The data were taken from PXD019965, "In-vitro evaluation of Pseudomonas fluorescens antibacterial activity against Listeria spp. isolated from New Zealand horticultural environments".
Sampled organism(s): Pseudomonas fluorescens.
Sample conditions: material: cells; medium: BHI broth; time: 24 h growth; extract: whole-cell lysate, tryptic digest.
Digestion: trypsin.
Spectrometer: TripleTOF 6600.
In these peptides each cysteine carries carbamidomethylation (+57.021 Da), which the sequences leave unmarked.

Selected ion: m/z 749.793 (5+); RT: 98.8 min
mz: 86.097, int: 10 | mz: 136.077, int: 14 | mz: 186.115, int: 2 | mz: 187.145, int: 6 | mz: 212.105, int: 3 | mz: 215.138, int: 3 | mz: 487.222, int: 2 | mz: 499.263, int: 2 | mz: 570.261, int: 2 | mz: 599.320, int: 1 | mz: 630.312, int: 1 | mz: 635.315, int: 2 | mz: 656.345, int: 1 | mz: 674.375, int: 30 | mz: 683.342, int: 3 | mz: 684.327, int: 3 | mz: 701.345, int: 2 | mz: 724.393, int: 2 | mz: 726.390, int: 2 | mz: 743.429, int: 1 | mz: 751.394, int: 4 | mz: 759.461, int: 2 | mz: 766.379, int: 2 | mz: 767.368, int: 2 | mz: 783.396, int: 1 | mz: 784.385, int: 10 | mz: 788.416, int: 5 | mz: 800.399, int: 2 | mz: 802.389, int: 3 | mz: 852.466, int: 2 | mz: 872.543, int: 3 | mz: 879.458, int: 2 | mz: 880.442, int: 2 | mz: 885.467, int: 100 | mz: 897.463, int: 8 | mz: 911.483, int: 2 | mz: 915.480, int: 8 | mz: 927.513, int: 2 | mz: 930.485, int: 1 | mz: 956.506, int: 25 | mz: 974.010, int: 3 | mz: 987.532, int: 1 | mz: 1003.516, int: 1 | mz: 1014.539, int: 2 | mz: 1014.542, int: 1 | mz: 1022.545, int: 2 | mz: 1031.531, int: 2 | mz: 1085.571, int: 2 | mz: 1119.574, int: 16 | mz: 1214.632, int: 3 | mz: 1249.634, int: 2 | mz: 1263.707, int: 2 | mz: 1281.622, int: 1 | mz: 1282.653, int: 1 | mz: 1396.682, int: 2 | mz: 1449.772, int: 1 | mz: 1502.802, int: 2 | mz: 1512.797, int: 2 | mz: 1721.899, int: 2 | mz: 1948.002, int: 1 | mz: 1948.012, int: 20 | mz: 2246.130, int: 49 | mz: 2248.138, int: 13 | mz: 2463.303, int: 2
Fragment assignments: [(86.10, "imm L/I"), (136.08, "imm Y"), (187.15, "a2"), (212.11, "int. PN"), (215.14, "b2"), (630.31, "b6"), (674.38, "y6"), (683.34, "b7-H2O"), (684.33, "b7-NH3"), (701.35, "b7"), (784.39, "b8-H2O"), (788.42, "y7"), (802.39, "b8"), (885.47, "y8"), (897.46, "b9-H2O"), (915.48, "b9"), (956.51, "y9"), (1003.52, "y19^2"), (1014.54, "b10"), (1085.57, "b11"), (1119.57, "y10"), (1214.63, "b12"), (1282.65, "y11"), (1396.68, "y13"), (1512.80, "b15"), (1721.90, "b17-H2O"), (2463.30, "b25")]
ID: TLTANEATIVAELNAVQGKPVDIGGYYAPNPELTSK
Confidence in the match: 0.90
Modified residues: none | Elemental formula: C166H266N42O56 | Monoisotopic mass: 3743.9258 Da | Matched intensity: 65% | Bonds covered: 17 of 35 | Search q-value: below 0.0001 | Source protein: Isocitrate dehydrogenase [NADP] (icd_1, A0A5E6QDD5) | Taxon: Pseudomonas fluorescens | Observed mass: 3743.929 Da